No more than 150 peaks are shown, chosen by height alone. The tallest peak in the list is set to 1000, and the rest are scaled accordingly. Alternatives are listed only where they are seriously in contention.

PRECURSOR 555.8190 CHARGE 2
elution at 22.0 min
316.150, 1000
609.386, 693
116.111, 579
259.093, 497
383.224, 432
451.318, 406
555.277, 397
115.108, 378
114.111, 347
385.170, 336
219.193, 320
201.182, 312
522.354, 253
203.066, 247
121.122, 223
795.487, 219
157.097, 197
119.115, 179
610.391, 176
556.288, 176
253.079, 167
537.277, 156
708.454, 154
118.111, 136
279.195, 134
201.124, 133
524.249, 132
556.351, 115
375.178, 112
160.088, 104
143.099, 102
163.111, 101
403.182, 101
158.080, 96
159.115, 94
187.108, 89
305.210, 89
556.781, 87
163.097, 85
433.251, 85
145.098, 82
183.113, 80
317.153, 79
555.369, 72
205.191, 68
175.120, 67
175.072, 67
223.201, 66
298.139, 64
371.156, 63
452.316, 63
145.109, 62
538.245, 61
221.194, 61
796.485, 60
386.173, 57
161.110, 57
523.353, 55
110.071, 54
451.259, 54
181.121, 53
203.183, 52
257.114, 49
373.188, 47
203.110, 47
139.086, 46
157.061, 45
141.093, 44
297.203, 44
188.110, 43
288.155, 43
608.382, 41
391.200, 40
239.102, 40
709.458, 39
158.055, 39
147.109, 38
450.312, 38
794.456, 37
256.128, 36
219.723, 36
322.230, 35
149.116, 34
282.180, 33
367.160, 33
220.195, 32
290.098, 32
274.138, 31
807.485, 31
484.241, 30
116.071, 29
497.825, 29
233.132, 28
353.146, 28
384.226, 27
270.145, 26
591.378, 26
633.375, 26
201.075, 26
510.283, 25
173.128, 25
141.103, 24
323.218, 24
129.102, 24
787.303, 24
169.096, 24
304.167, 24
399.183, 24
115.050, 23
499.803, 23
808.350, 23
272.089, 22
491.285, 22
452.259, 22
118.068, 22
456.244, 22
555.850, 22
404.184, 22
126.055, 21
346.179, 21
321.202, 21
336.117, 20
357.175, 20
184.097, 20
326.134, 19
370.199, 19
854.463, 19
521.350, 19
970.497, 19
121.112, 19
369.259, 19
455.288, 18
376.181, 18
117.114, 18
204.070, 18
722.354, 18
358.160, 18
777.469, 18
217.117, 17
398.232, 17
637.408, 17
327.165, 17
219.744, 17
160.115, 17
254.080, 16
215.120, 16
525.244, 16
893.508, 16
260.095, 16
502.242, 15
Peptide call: SDISVSAK[iTRAQ8plex] (confidence 0.99)
Mass error: -0.1 ppm
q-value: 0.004
Stretches of unproven order: S1-D2
Fragment ions: 114.111 (reporter ion) | 115.108 (reporter ion) | 116.111 (reporter ion) | 117.114 (reporter ion) | 118.111 (reporter ion) | 119.115 (reporter ion) | 121.112 (reporter ion) | 121.122 (reporter ion) | 175.072 (a2) | 203.066 (b2) | 204.070 (b2 M+1) | 256.128 (int. SVS-H2O) | 274.138 (int. SVS) | 288.155 (a3) | 298.139 (b3-H2O) | 305.210 (whole tag) | 316.150 (b3) | 317.153 (b3 M+1) | 385.170 (b4-H2O) | 386.173 (b4-H2O M+1) | 403.182 (b4) | 404.184 (b4 M+1) | 451.318 (y1) | 452.316 (y1 M+1) | 484.241 (b5-H2O) | 522.354 (y2) | 523.353 (y2 M+1) | 591.378 (y3-H2O) | 609.386 (y3) | 610.391 (y3 M+1) | 708.454 (y4) | 709.458 (y4 M+1) | 777.469 (y5-H2O) | 795.487 (y5) | 796.485 (y5 M+1)

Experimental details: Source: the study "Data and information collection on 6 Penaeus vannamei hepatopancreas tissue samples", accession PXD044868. Sampled organism(s): Penaeus vannamei. Sample details: material: hepatopancreas; treatment: white spot syndrome virus infection; time: 12 h post infection. Proteins were digested with trypsin. Note that the instrument was Q Exactive HF.